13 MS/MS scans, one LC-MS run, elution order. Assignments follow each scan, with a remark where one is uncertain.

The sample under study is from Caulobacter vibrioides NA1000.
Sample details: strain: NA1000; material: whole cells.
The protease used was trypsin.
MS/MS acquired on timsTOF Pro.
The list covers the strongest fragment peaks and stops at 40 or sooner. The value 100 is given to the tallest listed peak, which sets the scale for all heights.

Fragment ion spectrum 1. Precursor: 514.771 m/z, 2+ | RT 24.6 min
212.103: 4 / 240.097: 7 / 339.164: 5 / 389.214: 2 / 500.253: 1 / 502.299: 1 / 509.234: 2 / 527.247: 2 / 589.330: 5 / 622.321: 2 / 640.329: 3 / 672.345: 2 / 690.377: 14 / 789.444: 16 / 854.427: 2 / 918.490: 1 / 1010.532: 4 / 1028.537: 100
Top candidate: QE(-18.01)VTSIVDR (leaning)
Matched peaks:
a2: 212.10
b2: 240.10
b3: 339.16
y3: 389.21
y4: 502.30
b5-18: 509.23
b5: 527.25
y5: 589.33
b6-18: 622.32
b6: 640.33
y6: 690.38
y7: 789.44
b8: 854.43
parent: 1028.54

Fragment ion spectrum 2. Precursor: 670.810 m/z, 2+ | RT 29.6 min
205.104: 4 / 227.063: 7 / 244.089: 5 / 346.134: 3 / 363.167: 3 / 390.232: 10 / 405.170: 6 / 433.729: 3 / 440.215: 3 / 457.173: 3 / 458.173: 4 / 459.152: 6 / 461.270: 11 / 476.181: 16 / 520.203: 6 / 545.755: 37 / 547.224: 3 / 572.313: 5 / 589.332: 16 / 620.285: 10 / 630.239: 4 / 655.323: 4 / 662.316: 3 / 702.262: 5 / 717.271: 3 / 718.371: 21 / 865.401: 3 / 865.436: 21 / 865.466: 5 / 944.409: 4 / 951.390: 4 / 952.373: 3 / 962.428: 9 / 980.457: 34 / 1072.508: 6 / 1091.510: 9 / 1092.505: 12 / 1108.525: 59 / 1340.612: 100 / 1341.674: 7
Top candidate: TMQDFEQAKDK (confident)
Matched peaks:
a2: 205.10
y3: 390.23
b4-18: 458.17
b4-17: 459.15
y4: 461.27
b4: 476.18
QDFE internal: 520.20
y9-18(2+): 545.76
y5-17: 572.31
y5: 589.33
y10(2+): 620.29
y6: 718.37
y7: 865.44
b8: 951.39
y8: 980.46
y9-17: 1091.51
y9-17 isotope: 1092.51
y9: 1108.53
parent: 1340.61

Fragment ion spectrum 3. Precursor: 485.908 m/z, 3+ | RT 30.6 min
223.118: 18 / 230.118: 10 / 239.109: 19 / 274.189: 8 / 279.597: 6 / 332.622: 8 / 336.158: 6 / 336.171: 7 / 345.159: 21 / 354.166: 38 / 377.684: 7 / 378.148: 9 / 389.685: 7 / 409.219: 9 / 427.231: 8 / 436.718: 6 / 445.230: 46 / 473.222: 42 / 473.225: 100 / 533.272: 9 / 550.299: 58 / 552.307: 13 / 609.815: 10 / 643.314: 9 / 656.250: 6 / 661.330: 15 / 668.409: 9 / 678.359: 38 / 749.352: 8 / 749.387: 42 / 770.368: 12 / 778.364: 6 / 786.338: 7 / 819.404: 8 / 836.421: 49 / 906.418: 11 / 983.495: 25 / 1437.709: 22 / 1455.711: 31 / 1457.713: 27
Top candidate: unassigned

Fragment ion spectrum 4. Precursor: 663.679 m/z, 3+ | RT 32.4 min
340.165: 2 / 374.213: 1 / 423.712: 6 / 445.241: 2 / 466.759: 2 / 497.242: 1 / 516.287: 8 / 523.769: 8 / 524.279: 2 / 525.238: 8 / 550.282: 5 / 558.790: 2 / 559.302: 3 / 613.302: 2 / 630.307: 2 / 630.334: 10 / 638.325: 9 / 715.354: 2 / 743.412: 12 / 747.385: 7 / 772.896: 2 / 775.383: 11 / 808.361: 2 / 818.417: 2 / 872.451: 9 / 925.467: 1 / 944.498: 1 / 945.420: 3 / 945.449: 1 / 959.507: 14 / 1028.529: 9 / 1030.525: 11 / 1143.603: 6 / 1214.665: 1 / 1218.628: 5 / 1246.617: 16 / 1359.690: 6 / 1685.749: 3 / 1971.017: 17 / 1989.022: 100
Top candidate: QT(-18.01)QGQLHALSAELNAAQAR (leaning)
Matched peaks:
b3: 340.17
y3: 374.21
b8(2+): 423.71
a5: 497.24
y5: 516.29
b10(2+): 523.77
b5: 525.24
b11-18(2+): 550.28
b11(2+): 559.30
y6-17: 613.30
y6: 630.33
b6: 638.33
y7: 743.41
a7: 747.39
b15(2+): 772.90
b7: 775.38
y8: 872.45
y9-18: 925.47
b9: 959.51
b10-18: 1028.53
y10: 1030.53
y11: 1143.60
y12: 1214.67
b12: 1246.62
b13: 1359.69
parent: 1989.02

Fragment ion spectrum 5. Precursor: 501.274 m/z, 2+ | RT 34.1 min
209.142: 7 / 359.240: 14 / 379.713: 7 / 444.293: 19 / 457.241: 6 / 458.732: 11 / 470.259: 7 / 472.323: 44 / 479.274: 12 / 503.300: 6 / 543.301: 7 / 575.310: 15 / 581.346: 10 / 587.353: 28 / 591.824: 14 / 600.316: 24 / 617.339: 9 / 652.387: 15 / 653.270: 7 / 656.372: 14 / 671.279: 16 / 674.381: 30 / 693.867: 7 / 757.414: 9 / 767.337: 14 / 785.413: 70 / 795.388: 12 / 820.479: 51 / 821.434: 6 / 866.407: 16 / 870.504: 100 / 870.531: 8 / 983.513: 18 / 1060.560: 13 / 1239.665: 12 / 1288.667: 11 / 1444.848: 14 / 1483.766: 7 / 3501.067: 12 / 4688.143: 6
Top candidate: MLT(-18.01)SDLALR (leaning); else MLTS(-18.01)DLALR (doubtful)
Too few site-determining ions to place the modification firmly.
Matched peaks under the best match:
y3: 359.24
y4: 472.32
y5: 587.35
y6-18: 656.37
y6: 674.38
y7: 757.41
y8: 870.50

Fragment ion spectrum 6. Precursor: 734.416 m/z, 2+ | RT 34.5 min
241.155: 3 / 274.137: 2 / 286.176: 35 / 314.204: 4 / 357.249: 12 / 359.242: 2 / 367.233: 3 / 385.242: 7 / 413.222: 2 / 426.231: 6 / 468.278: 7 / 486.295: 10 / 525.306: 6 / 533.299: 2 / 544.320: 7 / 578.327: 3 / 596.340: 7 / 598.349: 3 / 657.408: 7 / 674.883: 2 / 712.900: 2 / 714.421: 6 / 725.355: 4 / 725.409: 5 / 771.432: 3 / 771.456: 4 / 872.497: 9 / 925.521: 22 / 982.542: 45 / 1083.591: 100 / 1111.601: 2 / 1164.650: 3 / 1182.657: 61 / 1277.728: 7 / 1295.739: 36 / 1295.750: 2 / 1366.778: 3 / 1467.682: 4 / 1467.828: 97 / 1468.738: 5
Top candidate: unknown

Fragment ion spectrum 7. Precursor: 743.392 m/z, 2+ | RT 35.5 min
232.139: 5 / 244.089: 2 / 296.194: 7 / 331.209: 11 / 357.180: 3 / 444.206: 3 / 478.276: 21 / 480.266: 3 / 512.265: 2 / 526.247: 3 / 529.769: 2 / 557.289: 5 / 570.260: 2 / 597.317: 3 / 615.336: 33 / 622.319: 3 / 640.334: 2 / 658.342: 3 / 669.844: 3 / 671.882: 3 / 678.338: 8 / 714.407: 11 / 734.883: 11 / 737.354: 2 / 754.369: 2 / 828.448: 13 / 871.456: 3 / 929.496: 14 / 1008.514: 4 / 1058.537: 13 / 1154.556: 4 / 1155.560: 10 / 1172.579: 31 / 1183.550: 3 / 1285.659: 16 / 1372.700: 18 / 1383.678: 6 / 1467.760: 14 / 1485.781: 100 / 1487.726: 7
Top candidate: LSLNETNVHFVGR (confident)
Matched peaks:
y2: 232.14
b3-18: 296.19
y3: 331.21
LNE internal: 357.18
SLNE internal: 444.21
y4: 478.28
y9(2+): 529.77
b5: 557.29
y5: 615.34
b6-18: 640.33
b6: 658.34
y12-17(2+): 678.34
y6: 714.41
parent-17(2+): 734.88
b7-18: 754.37
y7: 828.45
b8: 871.46
y8: 929.50
b9: 1008.51
y9: 1058.54
y10-18: 1154.56
b10: 1155.56
y10: 1172.58
y11: 1285.66
y12: 1372.70
parent: 1485.78

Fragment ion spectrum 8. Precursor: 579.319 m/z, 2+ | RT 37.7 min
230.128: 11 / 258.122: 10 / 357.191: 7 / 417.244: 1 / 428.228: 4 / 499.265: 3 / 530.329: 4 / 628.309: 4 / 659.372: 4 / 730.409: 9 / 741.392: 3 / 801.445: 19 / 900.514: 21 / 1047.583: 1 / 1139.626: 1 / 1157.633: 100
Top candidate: not identified

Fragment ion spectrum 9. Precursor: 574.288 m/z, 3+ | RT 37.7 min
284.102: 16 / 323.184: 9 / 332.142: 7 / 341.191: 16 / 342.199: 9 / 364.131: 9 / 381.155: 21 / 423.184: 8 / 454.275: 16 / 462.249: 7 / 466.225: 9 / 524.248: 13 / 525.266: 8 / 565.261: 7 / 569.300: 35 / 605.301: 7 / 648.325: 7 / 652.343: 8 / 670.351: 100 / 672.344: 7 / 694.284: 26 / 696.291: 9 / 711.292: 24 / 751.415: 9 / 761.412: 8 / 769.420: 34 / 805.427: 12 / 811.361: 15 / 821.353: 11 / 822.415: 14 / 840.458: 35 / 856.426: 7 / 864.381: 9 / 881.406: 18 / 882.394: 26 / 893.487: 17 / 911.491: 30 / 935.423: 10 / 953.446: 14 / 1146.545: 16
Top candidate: WNPT(-18.01)ETVAAVTDLHGK (doubtful); else WNPTET(-18.01)VAAVTDLHGK (doubtful); else WNPTE(-18.01)TVAAVTDLHGK (doubtful)
Too few site-determining ions to place the modification firmly.
Matched peaks under the best match:
b2-17: 284.10
y3-18: 323.18
y3: 341.19
b3-17: 381.16
y4: 454.28
y5: 569.30
y6-18: 652.34
y6: 670.35
b6-17: 694.28
y7-18: 751.42
y7: 769.42
y8: 840.46
b8-17: 864.38
b8: 881.41
y9-18: 893.49
y9: 911.49
b9-17: 935.42

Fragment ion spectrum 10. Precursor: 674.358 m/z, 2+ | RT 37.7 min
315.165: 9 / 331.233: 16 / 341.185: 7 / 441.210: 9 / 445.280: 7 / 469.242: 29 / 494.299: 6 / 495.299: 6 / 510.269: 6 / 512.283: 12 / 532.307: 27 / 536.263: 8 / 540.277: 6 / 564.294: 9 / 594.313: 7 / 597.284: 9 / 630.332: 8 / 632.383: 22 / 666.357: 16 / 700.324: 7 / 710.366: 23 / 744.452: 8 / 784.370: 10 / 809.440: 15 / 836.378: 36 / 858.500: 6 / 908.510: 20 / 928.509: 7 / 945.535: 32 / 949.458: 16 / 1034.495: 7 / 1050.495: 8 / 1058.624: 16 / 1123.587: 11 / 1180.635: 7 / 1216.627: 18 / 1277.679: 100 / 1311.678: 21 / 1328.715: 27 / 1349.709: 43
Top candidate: LIATIGENMMVR (fairly confident); else QC(+57.02)LSNLVSNALK selected as M+1 (doubtful)
The evidence is split between these peptides.
Matched peaks under the best match:
y4: 536.26
y7: 836.38
y8: 949.46
y9: 1050.50
y11-18: 1216.63

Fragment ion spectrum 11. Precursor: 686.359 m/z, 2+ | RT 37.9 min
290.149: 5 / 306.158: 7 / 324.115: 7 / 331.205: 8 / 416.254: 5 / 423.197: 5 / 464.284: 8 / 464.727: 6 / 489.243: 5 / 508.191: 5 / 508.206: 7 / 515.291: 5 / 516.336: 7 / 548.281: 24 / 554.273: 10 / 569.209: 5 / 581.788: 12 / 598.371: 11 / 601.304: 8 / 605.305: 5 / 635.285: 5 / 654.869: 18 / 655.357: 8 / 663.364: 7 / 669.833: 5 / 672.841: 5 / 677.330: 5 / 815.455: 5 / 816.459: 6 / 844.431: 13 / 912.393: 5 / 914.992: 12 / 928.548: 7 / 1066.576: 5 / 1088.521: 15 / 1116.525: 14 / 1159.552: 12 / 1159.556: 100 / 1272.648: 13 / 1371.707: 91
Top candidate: VIAT(-18.01)PDM(+15.99)MALVGR (doubtful); else VIAT(-18.01)PDMM(+15.99)ALVGR (doubtful); else VIATPD(-18.01)MM(+15.99)ALVGR (doubtful)
Too few site-determining ions to place the modification firmly.
Matched peaks under the best match:
y3: 331.21
b5: 464.28
y8-64: 844.43
y10: 1088.52
y11: 1159.56
y12: 1272.65
parent: 1371.71

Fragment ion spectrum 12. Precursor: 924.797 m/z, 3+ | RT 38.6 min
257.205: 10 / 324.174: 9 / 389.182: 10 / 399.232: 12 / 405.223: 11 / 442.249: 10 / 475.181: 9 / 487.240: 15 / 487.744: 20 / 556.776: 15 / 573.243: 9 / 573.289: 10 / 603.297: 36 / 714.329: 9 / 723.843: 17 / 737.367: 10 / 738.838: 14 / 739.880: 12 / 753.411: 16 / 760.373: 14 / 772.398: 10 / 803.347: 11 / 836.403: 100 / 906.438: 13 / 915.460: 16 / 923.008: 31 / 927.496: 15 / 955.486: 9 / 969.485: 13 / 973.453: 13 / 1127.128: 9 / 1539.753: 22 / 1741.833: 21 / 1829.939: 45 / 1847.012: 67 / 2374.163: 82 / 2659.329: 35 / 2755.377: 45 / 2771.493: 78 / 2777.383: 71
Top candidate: LGIDPEKYNVN(+0.98)GGSIAIGHPFGMTGAR (tentative); else LGIDPEKYN(+0.98)VNGGSIAIGHPFGMTGAR (doubtful)
Too few site-determining ions to place the modification firmly.
Matched peaks under the best match:
IGHP internal: 405.22
y9(2+): 487.24
b10-17(2+): 556.78
b7: 753.41
y8: 836.40
y9: 973.45
y23: 2374.16
y26: 2659.33

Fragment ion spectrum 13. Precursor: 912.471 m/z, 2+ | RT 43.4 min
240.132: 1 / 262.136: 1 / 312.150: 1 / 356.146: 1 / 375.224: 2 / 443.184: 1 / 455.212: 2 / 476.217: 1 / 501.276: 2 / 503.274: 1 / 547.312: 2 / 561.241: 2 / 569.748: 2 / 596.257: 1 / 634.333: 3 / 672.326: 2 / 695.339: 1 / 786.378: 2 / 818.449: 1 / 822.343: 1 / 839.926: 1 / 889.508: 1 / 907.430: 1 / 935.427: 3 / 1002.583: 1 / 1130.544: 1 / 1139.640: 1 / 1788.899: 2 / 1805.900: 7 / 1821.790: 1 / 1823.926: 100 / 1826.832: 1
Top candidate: GEQGANQHLAAISTALDK (fairly confident)
Matched peaks:
y2: 262.14
y3: 375.22
b5: 443.18
y5: 547.31
y6: 634.33
y8: 818.45
b8: 822.34
y9: 889.51
a9: 907.43
b9: 935.43
y10: 1002.58
y11: 1139.64